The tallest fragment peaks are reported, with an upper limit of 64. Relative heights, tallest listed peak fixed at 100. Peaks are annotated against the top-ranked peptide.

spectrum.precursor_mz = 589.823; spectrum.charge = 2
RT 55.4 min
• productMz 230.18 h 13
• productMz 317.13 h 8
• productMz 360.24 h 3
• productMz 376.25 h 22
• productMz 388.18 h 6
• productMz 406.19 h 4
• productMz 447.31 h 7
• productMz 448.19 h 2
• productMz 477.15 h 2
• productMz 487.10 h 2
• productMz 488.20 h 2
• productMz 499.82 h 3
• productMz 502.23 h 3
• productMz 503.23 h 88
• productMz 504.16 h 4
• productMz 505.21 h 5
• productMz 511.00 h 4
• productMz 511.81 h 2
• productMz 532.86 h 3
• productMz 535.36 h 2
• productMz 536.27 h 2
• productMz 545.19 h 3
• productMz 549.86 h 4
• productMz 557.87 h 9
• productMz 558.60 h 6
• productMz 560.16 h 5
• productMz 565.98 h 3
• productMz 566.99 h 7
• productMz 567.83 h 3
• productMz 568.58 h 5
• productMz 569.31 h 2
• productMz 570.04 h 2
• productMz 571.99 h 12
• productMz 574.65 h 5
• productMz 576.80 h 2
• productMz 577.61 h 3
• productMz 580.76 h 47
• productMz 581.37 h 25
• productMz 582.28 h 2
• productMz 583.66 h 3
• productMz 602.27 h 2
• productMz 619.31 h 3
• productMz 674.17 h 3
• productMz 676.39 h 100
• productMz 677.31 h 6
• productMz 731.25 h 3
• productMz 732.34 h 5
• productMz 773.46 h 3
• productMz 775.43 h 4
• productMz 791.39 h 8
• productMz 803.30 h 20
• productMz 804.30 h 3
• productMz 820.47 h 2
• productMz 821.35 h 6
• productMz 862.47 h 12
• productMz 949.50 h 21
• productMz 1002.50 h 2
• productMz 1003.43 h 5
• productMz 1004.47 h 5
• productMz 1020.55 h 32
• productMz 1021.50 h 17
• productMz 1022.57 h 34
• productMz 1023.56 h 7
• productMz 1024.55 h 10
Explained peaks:
376.25 → y1 +K(+229.16)
505.21 → y2 +E
619.31 → y3 +N
676.39 → y4 +G
791.39 → y5 +D
862.47 → y6 +A
317.13 → b1 +(+229.16)-S
388.18 → b2 +A
503.23 → b3 +D
560.16 → b4 +G
803.30 → b6 +NE
602.27 → y3-NH3
773.46 → y5-H2O
360.24 → a2
580.76 → prec-H2O 2+
504.16 → b3 M+1
677.31 → y4 M+1
804.30 → b6 M+1
Matches:
1) (+229.16)-SADGNEK(+229.16), 0.99
Elemental formula: C43[13C]8H85N11[15N]2O18
Calculated mass: 1177.6345 Da
Intensity explained: 53%
Backbone bonds with an ion: 6 of 6
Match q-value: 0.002
Source protein: 14-3-3 protein gamma (Ywhag, P61983)
Species: Rattus norvegicus
Specificity: one end was not made by the enzyme
Stretches of unproven order: none

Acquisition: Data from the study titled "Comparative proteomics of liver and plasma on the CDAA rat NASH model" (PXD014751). Sample origin: Rattus norvegicus. Experimental condition: strain: Han Wistar (RjHan:WI); time: 12 weeks on diet; diet: CDAA and CSAA animals mixed in one TMT plex. Digest: trypsin. Acquisition: CID on Orbitrap Fusion Lumos. Fragments were measured at unit resolution, so match them within 0.5 m/z.